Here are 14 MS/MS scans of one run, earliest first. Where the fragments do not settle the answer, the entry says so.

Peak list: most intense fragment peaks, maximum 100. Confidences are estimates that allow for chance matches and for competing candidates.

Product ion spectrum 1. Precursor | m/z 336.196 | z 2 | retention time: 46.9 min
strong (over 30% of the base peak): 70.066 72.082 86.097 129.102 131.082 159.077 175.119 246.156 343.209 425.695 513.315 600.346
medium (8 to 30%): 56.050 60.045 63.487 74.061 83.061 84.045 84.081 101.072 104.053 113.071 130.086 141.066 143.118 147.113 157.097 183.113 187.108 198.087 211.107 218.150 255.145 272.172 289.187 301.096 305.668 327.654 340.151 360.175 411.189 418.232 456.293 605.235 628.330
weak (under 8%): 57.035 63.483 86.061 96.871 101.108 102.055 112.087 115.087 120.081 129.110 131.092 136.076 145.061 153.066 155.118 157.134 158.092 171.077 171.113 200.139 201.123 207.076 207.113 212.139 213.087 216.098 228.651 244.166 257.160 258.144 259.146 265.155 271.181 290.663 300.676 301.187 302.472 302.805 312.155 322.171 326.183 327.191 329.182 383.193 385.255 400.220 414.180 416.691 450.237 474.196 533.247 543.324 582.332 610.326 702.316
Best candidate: AGSAIPR
Confidence in the match: 0.35
Other possibilities: AGASIPR [0.25]; something unlisted [0.40]
These differ by one swap of neighbours.
Precursor neutral mass: 670.377 Da
Ions assigned (best match): 60.045 imm S, 70.066 imm P, 86.097 imm L/I, 101.072 a2, 112.087 imm R-NH3, 158.092 y1-NH3, 175.119 y1, 198.087 b3-H2O, 216.098 b3, 228.651 y4++, 255.145 y2-NH3, 272.172 y2, 300.676 y6++, 327.191 p-H2O++, 329.182 int. GSAI, 385.255 y3, 400.220 b5, 456.293 y4, 543.324 y5, 582.332 y6-H2O, 600.346 y6

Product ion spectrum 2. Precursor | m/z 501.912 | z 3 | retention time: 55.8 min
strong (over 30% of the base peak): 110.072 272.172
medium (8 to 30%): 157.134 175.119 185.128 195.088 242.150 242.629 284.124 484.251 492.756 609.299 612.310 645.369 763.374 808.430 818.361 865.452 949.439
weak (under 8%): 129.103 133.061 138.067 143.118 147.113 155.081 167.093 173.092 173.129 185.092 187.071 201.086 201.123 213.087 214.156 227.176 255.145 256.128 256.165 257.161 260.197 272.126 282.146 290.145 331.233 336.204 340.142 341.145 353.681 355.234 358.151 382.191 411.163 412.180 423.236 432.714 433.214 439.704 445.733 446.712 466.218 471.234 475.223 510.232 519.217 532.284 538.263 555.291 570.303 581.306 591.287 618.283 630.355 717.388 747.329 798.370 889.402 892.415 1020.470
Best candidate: VVHSDAPGEGAPDPR
Confidence in the match: 0.99
Bonds covered: 11 of 14 | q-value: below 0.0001 | Precursor neutral mass: 1502.714 Da
Ions assigned: 110.072 imm H, 155.081 int. PG, 175.119 y1, 185.092 int. PD-CO, 187.071 int. DA, 213.087 int. PD, 242.629 y4++, 255.145 y2-NH3, 272.172 y2, 284.124 int. DAP, 336.204 b3, 341.145 int. DAPG, 353.681 b7++, 382.191 b8++, 411.163 int. HSDA, 412.180 int. PGEGA, 423.236 b4, 439.704 y9-NH3++, 446.712 b9++, 466.218 b10-H2O++, 475.223 b10++, 484.251 y4, 538.263 b5, 555.291 y5, 581.306 a6, 591.287 b6-H2O, 609.299 b6, 612.310 y6, 763.374 b8, 798.370 y8, 892.415 b9, 949.439 b10, 1020.470 b11
Apparently also in the isolation window: HGYLVGSNR (2+, m/z 501.76): 195.088 b2, 358.151 b3, 433.214 y4, 471.234 b4, 532.284 y5, 570.303 b5, 645.369 y6, 808.430 y7, 865.452 y8

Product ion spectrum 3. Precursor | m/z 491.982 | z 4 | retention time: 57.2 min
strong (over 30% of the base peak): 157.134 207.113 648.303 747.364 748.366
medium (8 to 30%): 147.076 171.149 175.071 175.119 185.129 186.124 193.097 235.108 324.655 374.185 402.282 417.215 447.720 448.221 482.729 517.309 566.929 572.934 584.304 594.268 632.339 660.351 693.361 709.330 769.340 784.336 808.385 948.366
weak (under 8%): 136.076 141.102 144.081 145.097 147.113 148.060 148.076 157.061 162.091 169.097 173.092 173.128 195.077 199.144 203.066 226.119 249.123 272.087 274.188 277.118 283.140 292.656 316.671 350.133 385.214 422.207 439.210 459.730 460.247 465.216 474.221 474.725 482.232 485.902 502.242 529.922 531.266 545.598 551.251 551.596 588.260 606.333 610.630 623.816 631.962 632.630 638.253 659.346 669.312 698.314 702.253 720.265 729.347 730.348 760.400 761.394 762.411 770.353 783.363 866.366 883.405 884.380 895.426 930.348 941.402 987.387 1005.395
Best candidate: AIEM(ox)GRDDLDGKPEQM(ox)K
Confidence in the match: 0.99
Bonds covered: 10 of 16 | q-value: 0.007 | Precursor neutral mass: 1963.899 Da
Ions assigned: 147.113 y1, 157.134 a2, 185.129 b2, 292.656 y5-CH4SO++, 324.655 y5++, 385.214 y7-CH4SO++, 417.215 y7++, 422.207 y3, 474.221 y16++++, 474.725 y8++, 502.242 y13+++, 531.266 y9++, 551.251 y4, 584.304 y5-CH4SO, 594.268 y15+++, 631.962 y16+++, 648.303 y5

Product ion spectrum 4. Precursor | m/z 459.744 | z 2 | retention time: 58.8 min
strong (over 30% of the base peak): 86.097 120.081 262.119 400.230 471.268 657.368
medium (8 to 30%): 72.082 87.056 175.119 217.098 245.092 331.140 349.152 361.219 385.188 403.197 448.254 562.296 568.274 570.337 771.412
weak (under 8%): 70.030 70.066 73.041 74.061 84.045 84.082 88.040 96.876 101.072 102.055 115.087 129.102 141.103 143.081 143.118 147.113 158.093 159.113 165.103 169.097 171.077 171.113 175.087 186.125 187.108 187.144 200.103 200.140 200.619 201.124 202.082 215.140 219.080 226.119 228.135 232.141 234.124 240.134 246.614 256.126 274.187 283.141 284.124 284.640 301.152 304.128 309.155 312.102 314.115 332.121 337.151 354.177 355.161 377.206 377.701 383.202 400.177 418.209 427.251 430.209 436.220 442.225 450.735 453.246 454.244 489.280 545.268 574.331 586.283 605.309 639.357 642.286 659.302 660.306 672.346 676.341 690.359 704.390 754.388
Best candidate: no confident match
Precursor neutral mass: 917.473 Da

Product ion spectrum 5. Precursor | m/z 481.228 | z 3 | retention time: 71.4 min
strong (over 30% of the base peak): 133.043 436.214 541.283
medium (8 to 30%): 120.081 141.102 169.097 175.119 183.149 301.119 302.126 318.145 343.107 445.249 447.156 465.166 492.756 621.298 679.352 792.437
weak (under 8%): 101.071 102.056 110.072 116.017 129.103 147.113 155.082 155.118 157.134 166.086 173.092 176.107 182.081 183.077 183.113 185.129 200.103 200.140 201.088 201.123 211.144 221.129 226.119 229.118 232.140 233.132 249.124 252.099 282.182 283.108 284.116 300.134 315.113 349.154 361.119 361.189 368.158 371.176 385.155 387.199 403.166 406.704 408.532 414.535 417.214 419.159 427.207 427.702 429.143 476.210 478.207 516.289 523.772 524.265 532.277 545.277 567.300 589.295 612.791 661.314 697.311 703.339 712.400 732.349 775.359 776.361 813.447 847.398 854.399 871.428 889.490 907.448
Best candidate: EAC(cam)PLPC(cam)ARPDR
Confidence in the match: 0.99
Bonds covered: 6 of 11 | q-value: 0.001 | Precursor neutral mass: 1440.662 Da
Ions assigned: 102.056 a1, 133.043 imm C(cam), 173.092 a2, 175.119 y1, 183.077 b2-H2O, 201.088 b2, 343.107 b3-H2O, 361.119 b3, 361.189 y9+++, 371.176 int. C(cam)PL, 387.199 y3, 414.535 y10+++, 427.207 y7-H2O++, 427.702 y7-NH3++, 436.214 y7++, 492.756 y8++, 532.277 y9-H2O++, 541.283 y9++, 612.791 y10-NH3++, 621.298 y10++, 697.311 int. PC(cam)ARPD, 854.399 y7-NH3, 871.428 y7

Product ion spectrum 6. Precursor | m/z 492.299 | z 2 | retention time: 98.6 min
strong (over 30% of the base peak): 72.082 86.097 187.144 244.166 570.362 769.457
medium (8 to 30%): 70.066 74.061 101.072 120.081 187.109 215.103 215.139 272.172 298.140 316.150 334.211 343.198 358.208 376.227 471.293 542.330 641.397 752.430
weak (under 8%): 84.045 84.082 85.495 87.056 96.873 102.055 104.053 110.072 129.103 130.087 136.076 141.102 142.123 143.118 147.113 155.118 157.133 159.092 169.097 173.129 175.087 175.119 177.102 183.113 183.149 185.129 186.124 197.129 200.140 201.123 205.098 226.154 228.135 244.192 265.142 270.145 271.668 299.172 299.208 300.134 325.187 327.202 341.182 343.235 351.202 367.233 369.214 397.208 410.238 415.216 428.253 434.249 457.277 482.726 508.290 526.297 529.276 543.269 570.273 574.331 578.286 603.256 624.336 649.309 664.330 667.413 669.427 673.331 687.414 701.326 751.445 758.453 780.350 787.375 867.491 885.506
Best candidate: TIQVALNPK
Confidence in the match: 0.99
Bonds covered: 7 of 8 | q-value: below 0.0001 | Precursor neutral mass: 982.583 Da
Ions assigned: 70.066 imm P, 72.082 imm V, 74.061 a1, 84.045 imm Q-NH3, 84.082 imm K-NH3, 86.097 imm L/I, 87.056 imm N, 101.072 imm Q, 129.103 y1-H2O, 130.087 y1-NH3, 147.113 y1, 157.133 int. AL-CO, 185.129 int. AL, 187.144 a2, 197.129 b2-H2O, 200.140 int. QV-CO, 215.139 b2, 226.154 y2-H2O, 228.135 int. QV, 244.166 y2, 271.668 y5++, 299.172 int. QVA, 325.187 b3-H2O, 341.182 y3-NH3, 343.198 b3, 358.208 y3, 471.293 y4, 542.330 y5, 641.397 y6, 752.430 y7-NH3, 769.457 y7
Apparently also in the isolation window: VDTVVGAVPK (2+, m/z 492.79): 215.103 b2, 316.150 b3, 343.235 y3, 415.216 b4, 570.362 y6, 669.427 y7, 885.506 y9

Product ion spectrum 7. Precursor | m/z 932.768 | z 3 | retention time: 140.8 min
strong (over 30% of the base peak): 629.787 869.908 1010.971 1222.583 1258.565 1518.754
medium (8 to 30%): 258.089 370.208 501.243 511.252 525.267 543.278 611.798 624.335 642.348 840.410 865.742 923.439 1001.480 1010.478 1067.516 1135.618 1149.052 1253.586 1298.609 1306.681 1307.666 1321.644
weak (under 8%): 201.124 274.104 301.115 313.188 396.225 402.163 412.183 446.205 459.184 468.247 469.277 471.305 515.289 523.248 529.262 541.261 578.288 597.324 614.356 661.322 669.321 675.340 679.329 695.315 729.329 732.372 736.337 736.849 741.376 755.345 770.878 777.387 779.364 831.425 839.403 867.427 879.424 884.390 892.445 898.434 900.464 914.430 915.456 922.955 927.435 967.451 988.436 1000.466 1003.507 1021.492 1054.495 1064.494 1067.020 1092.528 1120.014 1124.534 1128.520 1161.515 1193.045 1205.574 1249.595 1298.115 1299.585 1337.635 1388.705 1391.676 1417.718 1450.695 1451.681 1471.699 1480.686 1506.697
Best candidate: GGSPLEQQQDWVNVPC(cam)PSC(cam)GEPAKR
Confidence in the match: 0.99
Bonds covered: 12 of 24 | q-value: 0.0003 | Precursor neutral mass: 2795.282 Da
Ions assigned: 313.188 int. VNV, 468.247 int. PLEQ, 471.305 y4, 501.243 y9++, 523.248 b6-H2O, 541.261 b6, 629.787 y11++, 669.321 b7, 679.329 y12++, 736.337 y13++, 779.364 b8-H2O, 865.742 y22+++, 869.908 y15-H2O++, 927.435 y16-H2O++, 1000.466 y17++, 1001.480 y9, 1064.494 y18++, 1120.014 y19-NH3++, 1128.520 y19++, 1161.515 y10, 1193.045 y20++, 1249.595 y21++, 1258.565 y11, 1298.115 y22++, 1298.609 y22++ isotope, 1471.699 y13

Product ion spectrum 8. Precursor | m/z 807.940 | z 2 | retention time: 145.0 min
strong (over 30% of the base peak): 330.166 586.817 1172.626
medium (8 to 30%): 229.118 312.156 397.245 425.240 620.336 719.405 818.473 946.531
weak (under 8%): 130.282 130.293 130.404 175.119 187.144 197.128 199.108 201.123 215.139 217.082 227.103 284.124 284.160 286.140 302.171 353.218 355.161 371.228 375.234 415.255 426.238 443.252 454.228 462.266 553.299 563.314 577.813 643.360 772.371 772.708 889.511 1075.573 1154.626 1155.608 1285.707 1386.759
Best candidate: LDTLPEGAVVGTSSLR
Confidence in the match: 0.99
Bonds covered: 13 of 15 | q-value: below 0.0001 | Precursor neutral mass: 1613.865 Da
Ions assigned: 175.119 y1, 187.144 int. TL-CO, 197.128 int. TL-H2O, 199.108 int. PE-CO, 201.123 a2, 215.139 int. TL, 217.082 int. DT, 227.103 int. PE, 229.118 b2, 284.124 int. PEG, 302.171 a3, 312.156 b3-H2O, 330.166 b3, 355.161 int. PEGA, 375.234 y3, 415.255 a4, 425.240 b4-H2O, 443.252 b4, 454.228 int. PEGAV, 462.266 y4, 553.299 int. PEGAVV, 563.314 y5, 577.813 y12-H2O++, 586.817 y12++, 620.336 y6, 643.360 y13++, 719.405 y7, 818.473 y8, 889.511 y9, 946.531 y10, 1075.573 y11, 1154.626 y12-H2O, 1155.608 y12-NH3, 1172.626 y12, 1285.707 y13, 1386.759 y14

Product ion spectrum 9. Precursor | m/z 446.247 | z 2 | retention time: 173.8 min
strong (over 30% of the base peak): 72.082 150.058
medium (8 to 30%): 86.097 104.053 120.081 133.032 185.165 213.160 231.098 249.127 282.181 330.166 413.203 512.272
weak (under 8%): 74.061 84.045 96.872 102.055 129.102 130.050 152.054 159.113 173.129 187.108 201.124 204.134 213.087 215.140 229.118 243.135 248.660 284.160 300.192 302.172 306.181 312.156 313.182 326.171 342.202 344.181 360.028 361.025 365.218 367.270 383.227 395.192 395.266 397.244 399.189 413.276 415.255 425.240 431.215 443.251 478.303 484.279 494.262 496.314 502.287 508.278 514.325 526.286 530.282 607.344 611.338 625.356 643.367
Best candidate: IVSITEVM
Confidence in the match: 0.99
Bonds covered: 6 of 7 | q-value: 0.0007 | Precursor neutral mass: 890.479 Da
Ions assigned: 72.082 imm V, 74.061 imm T, 84.045 imm E-H2O, 86.097 imm L/I, 102.055 imm E, 104.053 imm M, 150.058 y1, 159.113 int. VS-CO, 173.129 int. SI-CO, 185.165 a2, 187.108 int. VS, 201.124 int. SI, 213.087 int. TE-H2O, 213.160 b2, 215.140 int. IT, 229.118 int. EV, 231.098 int. TE, 249.127 y2, 282.181 b3-H2O, 284.160 int. SIT-H2O, 300.192 b3, 302.172 int. SIT, 312.156 int. TEV-H2O, 326.171 int. ITE-H2O, 330.166 int. TEV, 344.181 int. ITE, 395.266 b4-H2O, 413.276 b4, 431.215 int. SITE, 443.251 int. ITEV, 496.314 b5-H2O, 514.325 b5, 625.356 b6-H2O, 643.367 b6

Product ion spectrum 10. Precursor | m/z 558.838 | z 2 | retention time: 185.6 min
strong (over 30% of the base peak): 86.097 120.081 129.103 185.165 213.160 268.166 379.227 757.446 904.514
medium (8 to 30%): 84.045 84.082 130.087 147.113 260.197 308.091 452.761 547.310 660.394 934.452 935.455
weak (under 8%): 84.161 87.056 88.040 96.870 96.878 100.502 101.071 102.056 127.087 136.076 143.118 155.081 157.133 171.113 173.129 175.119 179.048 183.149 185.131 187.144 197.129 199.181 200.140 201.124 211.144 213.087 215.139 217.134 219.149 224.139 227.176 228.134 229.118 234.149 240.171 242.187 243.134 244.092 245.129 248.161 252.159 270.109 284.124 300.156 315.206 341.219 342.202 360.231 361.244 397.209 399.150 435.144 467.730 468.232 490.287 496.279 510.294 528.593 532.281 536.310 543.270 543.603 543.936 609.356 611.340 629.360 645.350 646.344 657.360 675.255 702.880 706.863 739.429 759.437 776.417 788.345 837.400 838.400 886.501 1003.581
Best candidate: IVFPLGELTK
Confidence in the match: 0.99
Bonds covered: 9 of 9 | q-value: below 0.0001 | Precursor neutral mass: 1115.661 Da
Ions assigned: 84.045 imm E-H2O, 84.082 imm K-NH3, 86.097 imm L/I, 102.056 imm E, 120.081 imm F, 129.103 y1-H2O, 130.087 y1-NH3, 143.118 int. LG-CO, 147.113 y1, 171.113 int. LG, 183.149 int. PL-CO, 185.165 a2, 187.144 int. LT-CO, 197.129 int. LT-H2O, 211.144 int. PL, 213.160 b2, 215.139 int. LT, 217.134 int. FP-CO, 243.134 int. EL, 245.129 int. FP, 248.161 y2, 268.166 int. PLG, 300.156 int. LGE, 360.231 b3, 361.244 y3, 379.227 y7++, 397.209 int. PLGE, 452.761 y8++, 490.287 y4, 510.294 int. PLGEL, 547.310 y5, 611.340 int. PLGELT, 660.394 y6, 739.429 y7-H2O, 757.446 y7, 886.501 y8-H2O, 904.514 y8, 1003.581 y9

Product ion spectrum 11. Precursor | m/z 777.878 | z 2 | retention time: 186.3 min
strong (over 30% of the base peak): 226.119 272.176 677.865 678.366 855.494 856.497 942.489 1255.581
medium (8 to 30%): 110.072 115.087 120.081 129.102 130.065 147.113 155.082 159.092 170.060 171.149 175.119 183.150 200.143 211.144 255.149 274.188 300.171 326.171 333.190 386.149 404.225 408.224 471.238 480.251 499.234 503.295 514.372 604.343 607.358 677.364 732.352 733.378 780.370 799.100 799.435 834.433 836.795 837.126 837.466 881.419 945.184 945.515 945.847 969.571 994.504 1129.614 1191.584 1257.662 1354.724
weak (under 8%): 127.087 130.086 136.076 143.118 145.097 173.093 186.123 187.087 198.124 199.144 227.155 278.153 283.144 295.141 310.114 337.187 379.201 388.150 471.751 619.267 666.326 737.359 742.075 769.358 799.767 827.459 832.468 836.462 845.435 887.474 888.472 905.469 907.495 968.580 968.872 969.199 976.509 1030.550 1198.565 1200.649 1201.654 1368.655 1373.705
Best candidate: WLGGM(ox)LTNWTTMK
Confidence in the match: 0.99
Bonds covered: 11 of 12 | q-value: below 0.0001 | Precursor neutral mass: 1553.741 Da
Ions assigned: 129.102 y1-H2O, 130.086 y1-NH3, 147.113 y1, 159.092 imm W, 272.176 a2, 278.153 y2, 300.171 b2, 379.201 y3, 480.251 y4, 666.326 y5, 769.358 p-NH3++, 780.370 y6, 881.419 y7, 994.504 y8, 1191.584 y11-CH4SO, 1198.565 y10, 1255.581 y11, 1368.655 y12

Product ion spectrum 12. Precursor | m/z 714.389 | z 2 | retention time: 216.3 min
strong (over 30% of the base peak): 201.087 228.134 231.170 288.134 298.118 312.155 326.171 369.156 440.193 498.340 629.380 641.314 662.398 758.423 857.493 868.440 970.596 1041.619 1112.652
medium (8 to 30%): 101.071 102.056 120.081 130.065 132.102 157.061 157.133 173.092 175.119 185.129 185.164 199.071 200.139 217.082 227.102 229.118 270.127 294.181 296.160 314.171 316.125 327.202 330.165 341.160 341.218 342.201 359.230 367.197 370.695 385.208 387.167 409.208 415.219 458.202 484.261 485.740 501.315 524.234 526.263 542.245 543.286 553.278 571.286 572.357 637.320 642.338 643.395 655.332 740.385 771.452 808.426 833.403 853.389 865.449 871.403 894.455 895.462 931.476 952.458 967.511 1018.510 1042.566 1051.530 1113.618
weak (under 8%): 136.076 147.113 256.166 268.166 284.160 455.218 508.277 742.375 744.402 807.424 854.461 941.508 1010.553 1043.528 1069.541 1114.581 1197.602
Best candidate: EWAALVEMPLIR
Confidence in the match: 0.99
Bonds covered: 8 of 11 | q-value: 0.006 | Precursor neutral mass: 1426.763 Da
Ions assigned: 102.056 a1, 175.119 y1, 256.166 int. AAL, 288.134 a2, 298.118 b2-H2O, 342.201 int. LVE, 369.156 b3-H2O, 387.167 b3, 440.193 b4-H2O, 458.202 b4, 498.340 y4, 553.278 b5-H2O, 571.286 b5, 629.380 y5, 758.423 y6, 857.493 y7, 1041.619 y9, 1112.652 y10
Apparently also in the isolation window: ESIPEVSEVVQVL (2+, m/z 714.39): 132.102 y1, 217.082 b2, 231.170 y2, 330.165 b3, 359.230 y3, 655.332 b6, 871.403 b8, 1069.541 b10, 1197.602 b11

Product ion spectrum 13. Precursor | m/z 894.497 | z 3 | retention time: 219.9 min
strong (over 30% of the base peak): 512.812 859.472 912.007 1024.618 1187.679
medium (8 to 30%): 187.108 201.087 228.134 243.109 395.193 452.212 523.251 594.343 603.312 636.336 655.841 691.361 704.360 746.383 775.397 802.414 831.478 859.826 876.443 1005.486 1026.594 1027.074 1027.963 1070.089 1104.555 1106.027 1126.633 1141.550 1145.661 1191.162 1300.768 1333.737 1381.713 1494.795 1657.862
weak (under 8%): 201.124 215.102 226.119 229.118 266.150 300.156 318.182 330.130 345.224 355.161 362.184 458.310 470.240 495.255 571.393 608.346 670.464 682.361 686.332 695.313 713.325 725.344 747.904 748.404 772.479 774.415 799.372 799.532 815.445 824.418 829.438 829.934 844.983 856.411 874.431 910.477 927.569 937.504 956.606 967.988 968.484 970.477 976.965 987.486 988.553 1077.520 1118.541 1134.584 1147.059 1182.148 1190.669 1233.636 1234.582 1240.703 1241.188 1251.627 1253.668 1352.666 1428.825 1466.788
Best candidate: DRYPLTIPPAEGAIYPQEVLLAVR
Confidence in the match: 0.99
Bonds covered: 12 of 23 | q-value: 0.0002 | Precursor neutral mass: 2680.469 Da
Ions assigned: 201.087 int. AE, 201.124 int. EV-CO, 226.119 int. PQ, 229.118 int. EV, 266.150 int. PPA, 345.224 y3, 355.161 int. PQE, 395.193 int. PPAE, 452.212 int. PPAEG, 458.310 y4, 512.812 y9++, 523.251 int. PPAEGA, 571.393 y5, 594.343 y10++, 655.841 b12++, 670.464 y6, 682.361 b13-H2O++, 691.361 b13++, 746.383 b6, 747.904 b14++, 748.404 b14++ isotope, 829.438 b15++, 829.934 b15++ isotope, 831.478 a7, 859.472 b7, 912.007 y17++, 927.569 y8, 1024.618 y9, 1187.679 y10, 1253.668 b11, 1300.768 y11, 1381.713 b13, 1428.825 y13, 1494.795 b14, 1657.862 b15

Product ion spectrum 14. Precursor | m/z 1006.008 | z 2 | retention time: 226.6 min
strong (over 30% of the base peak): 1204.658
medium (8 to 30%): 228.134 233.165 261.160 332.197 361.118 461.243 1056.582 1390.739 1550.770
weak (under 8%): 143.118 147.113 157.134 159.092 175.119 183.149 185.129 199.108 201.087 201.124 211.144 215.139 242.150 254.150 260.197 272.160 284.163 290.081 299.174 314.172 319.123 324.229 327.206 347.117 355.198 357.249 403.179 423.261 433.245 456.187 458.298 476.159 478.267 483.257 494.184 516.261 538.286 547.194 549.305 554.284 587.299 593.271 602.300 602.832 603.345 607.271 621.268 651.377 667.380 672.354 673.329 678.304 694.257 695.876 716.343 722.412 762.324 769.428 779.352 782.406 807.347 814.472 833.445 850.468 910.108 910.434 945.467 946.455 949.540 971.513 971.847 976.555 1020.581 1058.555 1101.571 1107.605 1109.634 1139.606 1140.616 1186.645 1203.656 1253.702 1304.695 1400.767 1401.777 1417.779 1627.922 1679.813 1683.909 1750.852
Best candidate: FLAEC(cam)WPSAVQALDYLK
Confidence in the match: 0.99
Bonds covered: 15 of 16 | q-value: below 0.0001 | Precursor neutral mass: 2010.001 Da
Ions assigned: 147.113 y1, 157.134 int. LA-CO, 159.092 imm W, 185.129 int. LA, 201.087 int. AE, 228.134 int. VQ, 233.165 a2, 260.197 y2, 261.160 b2, 290.081 int. EC(cam), 299.174 int. AVQ, 314.172 int. LAE, 319.123 int. C(cam)W-CO, 332.197 b3, 347.117 int. C(cam)W, 355.198 int. PSAV, 361.118 int. AEC(cam), 423.261 y3, 433.245 a4, 461.243 b4, 476.159 int. EC(cam)W, 483.257 int. PSAVQ, 538.286 y4, 547.194 int. AEC(cam)W, 602.832 y11++, 621.268 b5, 651.377 y5, 695.876 y12++, 722.412 y6, 779.352 a6, 807.347 b6, 833.445 y7-NH3, 850.468 y7, 949.540 y8, 1020.581 y9, 1107.605 y10, 1186.645 y11-H2O, 1204.658 y11, 1390.739 y12, 1550.770 y13, 1679.813 y14, 1750.852 y15
Apparently also in the isolation window: LTGLPILTFPGNLGSAATLR (2+, m/z 1006.58): 175.119 y1, 215.139 b2, 272.160 b3, 1056.582 y11, 1203.656 y12, 1304.695 y13, 1417.779 y14, 1627.922 y16

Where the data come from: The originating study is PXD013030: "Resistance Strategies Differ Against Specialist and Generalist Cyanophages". Sample conditions: organism: Synechococcus; treatment: cyanophage infection. Protein cleavage by trypsin. The peptide ions were fragmented by HCD; the mass spectrometer was Q Exactive.